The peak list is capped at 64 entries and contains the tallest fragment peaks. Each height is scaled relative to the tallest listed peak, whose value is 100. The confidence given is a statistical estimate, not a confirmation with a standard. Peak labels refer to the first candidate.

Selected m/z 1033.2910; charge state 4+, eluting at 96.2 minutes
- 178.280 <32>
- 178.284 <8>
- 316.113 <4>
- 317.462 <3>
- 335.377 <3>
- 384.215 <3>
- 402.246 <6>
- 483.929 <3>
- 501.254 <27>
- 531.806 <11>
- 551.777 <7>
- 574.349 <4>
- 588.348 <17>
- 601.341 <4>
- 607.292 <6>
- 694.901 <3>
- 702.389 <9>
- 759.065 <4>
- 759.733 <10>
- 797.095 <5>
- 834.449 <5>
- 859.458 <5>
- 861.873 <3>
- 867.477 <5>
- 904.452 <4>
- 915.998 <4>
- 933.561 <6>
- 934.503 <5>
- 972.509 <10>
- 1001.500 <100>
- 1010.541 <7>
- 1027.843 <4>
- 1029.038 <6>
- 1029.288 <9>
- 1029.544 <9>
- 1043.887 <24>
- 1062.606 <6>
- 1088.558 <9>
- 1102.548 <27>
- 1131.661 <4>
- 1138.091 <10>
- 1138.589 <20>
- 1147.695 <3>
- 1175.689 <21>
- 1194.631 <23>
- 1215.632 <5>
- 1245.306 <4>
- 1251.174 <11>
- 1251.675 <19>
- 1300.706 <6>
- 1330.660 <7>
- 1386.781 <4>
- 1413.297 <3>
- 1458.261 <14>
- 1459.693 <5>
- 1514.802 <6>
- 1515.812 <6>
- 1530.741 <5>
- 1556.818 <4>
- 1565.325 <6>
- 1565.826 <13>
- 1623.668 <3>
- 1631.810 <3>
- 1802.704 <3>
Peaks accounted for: 402.246 = y_3, 601.341 = y_5, 702.389 = y_6, 904.452 = y_8, 1001.500 = y_9, 501.254 = y_9 2+, 1102.548 = y_10, 551.777 = y_10 2+, 1215.632 = y_11, 1330.660 = y_12, 1459.693 = y_13, 1530.741 = y_14, 933.561 = b_9, 1062.606 = b_10, 531.806 = b_10 2+, 1175.689 = b_11, 588.348 = b_11 2+, 1386.781 = b_13, 859.458 = b_16 2+, 915.998 = b_17 2+, 1088.558 = b_20 2+, 1138.091 = b_21 2+, 759.065 = b_21 3+, 1194.631 = b_22 2+, 1251.174 = b_23 2+, 834.449 = b_23 3+, 1300.706 = b_24 2+, 867.477 = b_24 3+, 1458.261 = b_27 2+, 972.509 = b_27 3+, 1514.802 = b_28 2+, 1565.325 = b_29 2+, 1043.887 = b_29 3+, 1556.818 = b_29-NH3 2+, 1147.695 = a_11, 1029.038 = precursor-NH3 4+, 316.113 = internal AED, 1029.288 = precursor-NH3 4+ 13C, 1029.544 = precursor-NH3 4+ 13C2, 1138.589 = b_21 2+ 13C, 1251.675 = b_23 2+ 13C, 1565.826 = b_29 2+ 13C
Peptide call: RVTGHLLGVEIPNPSM(ox)ISEEVIIVAEDLTPSDTAQLNR
Chance of being right: 0.99
Lower-ranked matches: none
PTMs: oxidation on M16; Theoretical neutral mass: 4129.1365 Da; Matched intensity: 80%; Backbone bonds with an ion: 20 of 37; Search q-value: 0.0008; Protein: Phosphoenolpyruvate-protein phosphotransferase (ptsI, P08838); Residues: 136-173; Species: Bacillus subtilis; Observed mass: 4129.135 Da; Order taken from the database: R1-V9, P12-N13, P14-M16, S18-E20, S31-D32, A34-Q35, L36-R38

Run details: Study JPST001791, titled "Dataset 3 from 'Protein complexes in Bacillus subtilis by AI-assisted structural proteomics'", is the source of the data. Source species: Bacillus subtilis subsp. subtilis str. 168. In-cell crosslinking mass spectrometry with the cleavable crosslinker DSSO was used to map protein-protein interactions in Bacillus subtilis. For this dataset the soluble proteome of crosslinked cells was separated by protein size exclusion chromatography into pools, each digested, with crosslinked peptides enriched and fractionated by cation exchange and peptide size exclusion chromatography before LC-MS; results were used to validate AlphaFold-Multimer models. Sample conditions: strain: 168; material: cells, soluble proteome; treatment: in-cell crosslinking with DSSO; extract: crosslinked peptides enriched by cation exchange and size exclusion chromatography. The digestion used trypsin. Instrument used: Orbitrap Fusion Lumos.